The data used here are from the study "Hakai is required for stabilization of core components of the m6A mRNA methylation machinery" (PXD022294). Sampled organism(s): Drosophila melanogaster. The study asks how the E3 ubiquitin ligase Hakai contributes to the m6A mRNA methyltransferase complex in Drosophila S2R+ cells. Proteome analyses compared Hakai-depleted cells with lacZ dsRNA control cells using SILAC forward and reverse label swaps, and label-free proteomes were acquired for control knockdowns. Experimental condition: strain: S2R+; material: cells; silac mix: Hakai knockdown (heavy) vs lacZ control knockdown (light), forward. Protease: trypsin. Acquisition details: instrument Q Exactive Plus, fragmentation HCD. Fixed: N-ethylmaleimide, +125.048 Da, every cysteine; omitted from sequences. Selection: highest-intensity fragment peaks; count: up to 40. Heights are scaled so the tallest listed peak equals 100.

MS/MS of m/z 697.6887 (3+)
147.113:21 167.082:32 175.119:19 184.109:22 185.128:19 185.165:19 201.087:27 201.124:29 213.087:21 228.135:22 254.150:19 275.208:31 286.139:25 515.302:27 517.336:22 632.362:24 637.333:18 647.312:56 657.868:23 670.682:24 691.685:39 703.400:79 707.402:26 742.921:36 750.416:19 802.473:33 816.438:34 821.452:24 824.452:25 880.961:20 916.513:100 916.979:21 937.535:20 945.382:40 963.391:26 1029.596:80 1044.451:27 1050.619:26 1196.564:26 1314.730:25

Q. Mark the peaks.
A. 147.113 (y1), 201.087 (int AE), 228.135 (int LN), 275.208 (y2), 286.139 (int AVD), 515.302 (y9²⁺), 517.336 (y4), 632.362 (y5), 657.868 (y12²⁺), 691.685 (prec-H2O³⁺), 703.400 (y6), 707.402 (y13²⁺), 742.921 (y14²⁺), 802.473 (y7), 816.438 (y15²⁺), 880.961 (y16²⁺), 916.513 (y8), 945.382 (b9-H2O), 963.391 (b9), 1029.596 (y9), 1044.451 (b10-H2O), 1314.730 (y12)

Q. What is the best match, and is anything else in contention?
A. QMAEM[Oxidation]AVDAVLNVADIEKK
Probability correct: 98%
Probably co-isolated: VPDMEAIESFVR, charge 2, m/z 696.85; its peaks: 175.119 (y1), 637.333 (y5), 750.416 (y6), 821.452 (y7), 1196.564 (y10)